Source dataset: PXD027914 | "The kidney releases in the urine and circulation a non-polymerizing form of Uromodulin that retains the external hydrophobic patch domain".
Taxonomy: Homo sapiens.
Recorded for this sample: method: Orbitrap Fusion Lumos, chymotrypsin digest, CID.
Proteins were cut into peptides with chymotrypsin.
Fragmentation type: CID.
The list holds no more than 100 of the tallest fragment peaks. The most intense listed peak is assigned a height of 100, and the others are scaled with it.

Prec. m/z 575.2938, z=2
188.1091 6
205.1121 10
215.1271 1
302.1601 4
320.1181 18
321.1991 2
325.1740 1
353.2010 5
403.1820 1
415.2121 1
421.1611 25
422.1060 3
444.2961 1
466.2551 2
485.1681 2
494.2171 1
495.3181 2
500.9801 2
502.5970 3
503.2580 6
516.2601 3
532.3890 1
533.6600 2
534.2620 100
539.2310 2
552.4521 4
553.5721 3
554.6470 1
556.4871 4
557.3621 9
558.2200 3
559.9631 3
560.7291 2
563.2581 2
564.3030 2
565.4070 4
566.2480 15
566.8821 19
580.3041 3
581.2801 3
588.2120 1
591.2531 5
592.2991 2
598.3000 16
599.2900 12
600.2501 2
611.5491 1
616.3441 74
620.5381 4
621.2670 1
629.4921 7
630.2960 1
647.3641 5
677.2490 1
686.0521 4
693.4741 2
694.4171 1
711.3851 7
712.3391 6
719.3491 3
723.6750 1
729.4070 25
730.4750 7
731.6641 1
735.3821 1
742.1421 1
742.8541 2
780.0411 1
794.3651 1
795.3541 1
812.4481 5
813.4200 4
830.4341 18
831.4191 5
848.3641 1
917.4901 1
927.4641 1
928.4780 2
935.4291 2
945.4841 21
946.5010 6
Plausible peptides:
* TLSSNILTDW [firm]
PTMs: none
Formula: C51H80N12O18
Mass error: +1.5 ppm
Backbone bonds with an ion: 7 of 9
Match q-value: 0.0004
Precursor neutral mass: 1148.573 Da
Order not fixed by the main ion series: T1-L2, S4-N5
Peaks accounted for:
320.1181,y2
421.1611,y3
534.2620,y4
647.3641,y5
935.4291,y8
302.1601,b3
503.2580,b5
616.3441,b6
729.4070,b7
830.4341,b8
945.4841,b9
516.2601,y4-H2O
831.4191,y7-NH3
598.3000,b6-H2O
599.2900,b6-NH3
711.3851,b7-H2O
812.4481,b8-H2O
813.4200,b8-NH3
927.4641,b9-H2O
928.4780,b9-NH3
917.4901,a9
946.5010,b9 iso1